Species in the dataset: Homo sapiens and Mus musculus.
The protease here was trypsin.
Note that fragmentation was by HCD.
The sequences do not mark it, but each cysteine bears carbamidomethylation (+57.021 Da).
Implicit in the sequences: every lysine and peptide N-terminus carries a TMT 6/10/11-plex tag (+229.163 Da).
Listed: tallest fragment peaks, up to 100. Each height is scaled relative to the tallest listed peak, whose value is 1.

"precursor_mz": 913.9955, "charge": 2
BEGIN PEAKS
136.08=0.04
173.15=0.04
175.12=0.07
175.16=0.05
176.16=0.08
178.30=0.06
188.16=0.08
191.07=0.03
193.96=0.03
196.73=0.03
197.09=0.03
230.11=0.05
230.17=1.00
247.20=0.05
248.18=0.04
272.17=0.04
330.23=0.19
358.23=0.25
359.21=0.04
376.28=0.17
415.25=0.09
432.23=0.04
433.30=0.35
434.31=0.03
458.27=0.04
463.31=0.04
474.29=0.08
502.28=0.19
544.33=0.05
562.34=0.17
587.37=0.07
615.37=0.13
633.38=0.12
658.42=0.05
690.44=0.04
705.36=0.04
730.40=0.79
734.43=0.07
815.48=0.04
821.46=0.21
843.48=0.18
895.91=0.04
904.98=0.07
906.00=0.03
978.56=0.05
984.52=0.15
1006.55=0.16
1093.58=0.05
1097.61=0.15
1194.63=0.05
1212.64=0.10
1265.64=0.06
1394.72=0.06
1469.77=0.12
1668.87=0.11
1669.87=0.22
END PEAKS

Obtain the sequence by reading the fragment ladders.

The precursor sits at m/z 913.9955 with charge 2+, so the neutral mass is 1825.976 Da.

y ladder from the C-terminus, baseline water + proton = 19.018:
y1 376.28: +357.26 = K(+229.16)
y2 433.30: +57.02 = G
y3 562.34: +129.04 = E
y4 633.38: +71.04 = A
y5 734.43: +101.05 = T
y6 821.46: +87.03 = S
y7 984.52: +163.06 = Y
y8 1097.61: +113.09 = L/I
y9 1212.64: +115.03 = D
y ion 1469.77: +257.13 = a gap consistent with A + W, or R + T
The whole peptide (MH+) lies 357.21 above the last y ion, matching Q with the terminal +229.16

b series, reading in from the N-terminus, initial value a proton (1.007):
b1 358.23: +357.22 = Q with the terminal +229.16
b2 415.25: +57.02 = G
b3 502.28: +87.03 = S
b4 615.37: +113.09 = L/I
b5 730.40: +115.03 = D
b6 843.48: +113.08 = L/I
b7 1006.55: +163.07 = Y
b8 1093.58: +87.03 = S
b9 1194.63: +101.05 = T

The peptide QGSLDIYSTAEGK is the match, with a theoretical mass of 1825.983 Da. The ladders do not distinguish L from I.

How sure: near certain, 99%
Assigned peaks:
376.28 → y1
433.30 → y2
562.34 → y3
633.38 → y4
734.43 → y5
821.46 → y6
984.52 → y7
1097.61 → y8
1212.64 → y9
1469.77 → y12
358.23 → b1
415.25 → b2
502.28 → b3
615.37 → b4
730.40 → b5
843.48 → b6
1006.55 → b7
1093.58 → b8
1194.63 → b9
544.33 → y3-H2O
330.23 → a1
474.29 → a3
587.37 → a4
136.08 → imm. Y
230.17 → intact tag